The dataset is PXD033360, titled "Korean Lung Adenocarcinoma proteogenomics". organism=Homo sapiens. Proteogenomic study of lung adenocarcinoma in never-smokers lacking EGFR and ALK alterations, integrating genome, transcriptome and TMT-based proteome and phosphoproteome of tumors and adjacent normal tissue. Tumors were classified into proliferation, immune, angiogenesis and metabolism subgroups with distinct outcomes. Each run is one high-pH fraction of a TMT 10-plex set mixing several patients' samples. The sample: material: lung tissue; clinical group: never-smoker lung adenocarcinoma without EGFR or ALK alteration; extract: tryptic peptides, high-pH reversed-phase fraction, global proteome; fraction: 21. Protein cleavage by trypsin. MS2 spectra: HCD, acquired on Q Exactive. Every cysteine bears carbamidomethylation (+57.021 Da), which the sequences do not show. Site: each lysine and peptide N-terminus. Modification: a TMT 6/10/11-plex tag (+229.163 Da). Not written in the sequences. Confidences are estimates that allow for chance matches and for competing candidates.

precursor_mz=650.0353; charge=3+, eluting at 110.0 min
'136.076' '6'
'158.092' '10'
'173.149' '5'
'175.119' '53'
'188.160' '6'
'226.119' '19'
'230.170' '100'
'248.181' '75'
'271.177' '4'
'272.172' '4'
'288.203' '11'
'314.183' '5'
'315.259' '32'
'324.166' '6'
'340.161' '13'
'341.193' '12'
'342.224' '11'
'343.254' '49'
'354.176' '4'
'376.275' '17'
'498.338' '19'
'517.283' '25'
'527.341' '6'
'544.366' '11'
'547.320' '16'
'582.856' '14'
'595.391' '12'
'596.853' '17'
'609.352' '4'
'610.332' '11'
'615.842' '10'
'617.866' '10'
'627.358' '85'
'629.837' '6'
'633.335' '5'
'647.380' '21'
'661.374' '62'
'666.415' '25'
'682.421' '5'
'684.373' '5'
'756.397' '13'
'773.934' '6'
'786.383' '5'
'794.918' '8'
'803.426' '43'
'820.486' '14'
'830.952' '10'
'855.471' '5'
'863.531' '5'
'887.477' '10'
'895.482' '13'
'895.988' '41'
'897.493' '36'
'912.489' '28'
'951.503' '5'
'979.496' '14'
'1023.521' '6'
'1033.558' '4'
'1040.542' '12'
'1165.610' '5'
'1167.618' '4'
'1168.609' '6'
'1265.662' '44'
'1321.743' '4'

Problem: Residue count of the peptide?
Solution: It contains 16 residues.

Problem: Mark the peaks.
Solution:
- y1-NH3, 158.092
- y1, 175.119
- internal PQ, 226.119
- tag ion, 230.170
- y2-NH3, 271.177
- y2, 288.203
- y5 2+, 314.183
- a1, 315.259
- internal PQN, 340.161
- internal PSR, 341.193
- b4 2+, 342.224
- b1, 343.254
- internal PGAQ, 354.176
- b3, 527.341
- b9 2+, 547.320
- b10 2+, 596.853
- y5-NH3, 610.332
- y5, 627.358
- y12 2+, 633.335
- b11 2+, 661.374
- b4-NH3, 666.415
- y6, 756.397
- b13 2+, 773.934
- y15-NH3 2+, 794.918
- y15 2+, 803.426
- b6-NH3, 820.486
- b14 2+, 830.952
- y7, 855.471
- y8, 912.489
- y9-NH3, 1023.521
- y9, 1040.542
- y11, 1168.609
- y12, 1265.662
- b11, 1321.743

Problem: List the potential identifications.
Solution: LPSRPGAQGVEPQNLR (confidence 0.99)

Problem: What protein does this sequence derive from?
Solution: Transcriptional repressor p66-beta (GATAD2B, Q8WXI9), residues 225 to 240.

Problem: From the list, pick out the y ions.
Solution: y1, y2, y5, y6, y7, y8, y9, y11, y12 and y15.

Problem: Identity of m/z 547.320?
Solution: m/z 547.320 is assigned as b9 2+, that is, the first 9 residues (LPSRPGAQG), charge 2+.